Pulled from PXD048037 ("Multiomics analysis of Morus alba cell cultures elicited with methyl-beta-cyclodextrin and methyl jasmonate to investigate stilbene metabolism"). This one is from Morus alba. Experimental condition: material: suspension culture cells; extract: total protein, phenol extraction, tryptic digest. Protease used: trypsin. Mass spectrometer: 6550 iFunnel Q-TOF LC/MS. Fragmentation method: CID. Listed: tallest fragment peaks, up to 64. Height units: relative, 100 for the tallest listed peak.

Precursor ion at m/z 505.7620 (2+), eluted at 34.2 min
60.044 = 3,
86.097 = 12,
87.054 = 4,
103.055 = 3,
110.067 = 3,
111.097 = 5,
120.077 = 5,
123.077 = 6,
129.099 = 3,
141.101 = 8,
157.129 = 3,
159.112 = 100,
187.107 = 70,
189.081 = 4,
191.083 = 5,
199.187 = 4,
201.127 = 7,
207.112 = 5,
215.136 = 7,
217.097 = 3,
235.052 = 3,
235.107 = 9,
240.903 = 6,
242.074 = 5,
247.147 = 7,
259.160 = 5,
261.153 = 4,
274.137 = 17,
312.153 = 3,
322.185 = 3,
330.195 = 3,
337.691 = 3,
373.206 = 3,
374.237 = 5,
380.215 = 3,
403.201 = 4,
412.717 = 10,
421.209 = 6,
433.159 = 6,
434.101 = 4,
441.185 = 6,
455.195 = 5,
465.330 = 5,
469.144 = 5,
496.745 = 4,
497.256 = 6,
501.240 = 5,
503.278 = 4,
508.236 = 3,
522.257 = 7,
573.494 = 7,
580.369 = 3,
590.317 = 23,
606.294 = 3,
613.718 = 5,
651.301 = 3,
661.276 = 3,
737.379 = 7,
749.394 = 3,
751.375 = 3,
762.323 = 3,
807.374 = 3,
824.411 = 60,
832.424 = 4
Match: SVSFSEINK, probability 99%
Mods: none
Elemental formula: C44H71N11O16
Intensity explained: 63%
Bond coverage: 6 of 8
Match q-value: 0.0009
Order not shown by the fragments: S1-V2, N8-K9
Annotation:
60.044 = 3 (a1),
86.097 = 12 (immonium L/I),
87.054 = 4 (immonium N),
103.055 = 3 (n/a),
110.067 = 3 (n/a),
111.097 = 5 (n/a),
120.077 = 5 (n/a),
123.077 = 6 (n/a),
129.099 = 3 (n/a),
141.101 = 8 (n/a),
157.129 = 3 (n/a),
159.112 = 100 (a2),
187.107 = 70 (b2),
189.081 = 4 (n/a),
191.083 = 5 (n/a),
199.187 = 4 (n/a),
201.127 = 7 (n/a),
207.112 = 5 (internal SF-CO),
215.136 = 7 (n/a),
217.097 = 3 (internal SF-H2O),
235.052 = 3 (n/a),
235.107 = 9 (internal SF),
240.903 = 6 (n/a),
242.074 = 5 (n/a),
247.147 = 7 (n/a),
259.160 = 5 (n/a),
261.153 = 4 (y2),
274.137 = 17 (b3),
312.153 = 3 (n/a),
322.185 = 3 (n/a),
330.195 = 3 (n/a),
337.691 = 3 (n/a),
373.206 = 3 (n/a),
374.237 = 5 (y3),
380.215 = 3 (n/a),
403.201 = 4 (b4-H2O),
412.717 = 10 (n/a),
421.209 = 6 (b4),
433.159 = 6 (n/a),
434.101 = 4 (n/a),
441.185 = 6 (n/a),
455.195 = 5 (n/a),
465.330 = 5 (n/a),
469.144 = 5 (n/a),
496.745 = 4 (prec-H2O++),
497.256 = 6 (n/a),
501.240 = 5 (n/a),
503.278 = 4 (y4),
508.236 = 3 (b5),
522.257 = 7 (n/a),
573.494 = 7 (n/a),
580.369 = 3 (n/a),
590.317 = 23 (y5),
606.294 = 3 (n/a),
613.718 = 5 (n/a),
651.301 = 3 (n/a),
661.276 = 3 (n/a),
737.379 = 7 (y6),
749.394 = 3 (n/a),
751.375 = 3 (n/a),
762.323 = 3 (n/a),
807.374 = 3 (y7-NH3),
824.411 = 60 (y7),
832.424 = 4 (n/a)